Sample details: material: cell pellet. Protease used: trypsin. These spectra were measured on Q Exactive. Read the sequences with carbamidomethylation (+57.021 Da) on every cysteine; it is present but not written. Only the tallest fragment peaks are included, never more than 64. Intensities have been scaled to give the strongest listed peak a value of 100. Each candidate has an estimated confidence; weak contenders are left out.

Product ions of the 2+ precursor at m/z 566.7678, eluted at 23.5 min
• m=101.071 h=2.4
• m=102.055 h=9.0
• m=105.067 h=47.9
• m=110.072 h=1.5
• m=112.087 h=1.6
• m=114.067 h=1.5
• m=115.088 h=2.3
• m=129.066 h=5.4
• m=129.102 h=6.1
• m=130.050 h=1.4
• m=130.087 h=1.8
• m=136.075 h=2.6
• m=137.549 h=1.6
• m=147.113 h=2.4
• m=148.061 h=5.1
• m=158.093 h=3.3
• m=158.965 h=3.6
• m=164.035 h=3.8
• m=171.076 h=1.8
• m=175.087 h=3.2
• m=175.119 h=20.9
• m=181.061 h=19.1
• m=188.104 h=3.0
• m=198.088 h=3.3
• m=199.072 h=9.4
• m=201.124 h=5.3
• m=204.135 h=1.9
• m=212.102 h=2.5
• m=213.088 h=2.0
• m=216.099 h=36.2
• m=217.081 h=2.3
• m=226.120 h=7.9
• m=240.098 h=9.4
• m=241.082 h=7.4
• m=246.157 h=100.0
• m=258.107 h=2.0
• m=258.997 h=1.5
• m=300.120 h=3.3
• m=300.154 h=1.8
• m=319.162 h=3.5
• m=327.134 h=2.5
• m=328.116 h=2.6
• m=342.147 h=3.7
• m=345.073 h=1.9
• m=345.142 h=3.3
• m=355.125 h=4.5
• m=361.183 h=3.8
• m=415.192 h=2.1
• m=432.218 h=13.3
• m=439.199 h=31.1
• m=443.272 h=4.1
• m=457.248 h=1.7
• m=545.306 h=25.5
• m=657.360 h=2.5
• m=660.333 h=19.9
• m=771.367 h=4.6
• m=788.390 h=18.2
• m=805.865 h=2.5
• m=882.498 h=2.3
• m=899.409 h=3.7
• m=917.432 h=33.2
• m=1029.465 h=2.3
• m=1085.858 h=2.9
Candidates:
1. SQEQDIADAR: high
Modifications: none
Calculated monoisotopic mass: 1131.5156 Da
Mass error: +4.8 ppm
Matched intensity: 61%
Bond coverage: 8 of 9
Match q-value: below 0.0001
Neutral mass: 1131.521 Da
Order taken from the database: S1-Q2
Interpreted peaks: y2 at 246.157, b2 at 216.099, y8 at 917.432, y5 at 545.306, y1 at 175.119, y6 at 660.333, y7 at 788.390, y4 at 432.218, int(QE-H2O) at 240.098, b2-NH3 at 199.072, imm E at 102.055, y7-NH3 at 771.367, y3 at 361.183, y1-NH3 at 158.093, b3 at 345.142, b2-H2O at 198.088, a2 at 188.104, b3-NH3 at 328.116, b3-H2O at 327.134, imm Q at 101.071, y4-NH3 at 415.192, int(QE) at 258.107, int(DIA) at 300.154, imm R-NH3 at 112.087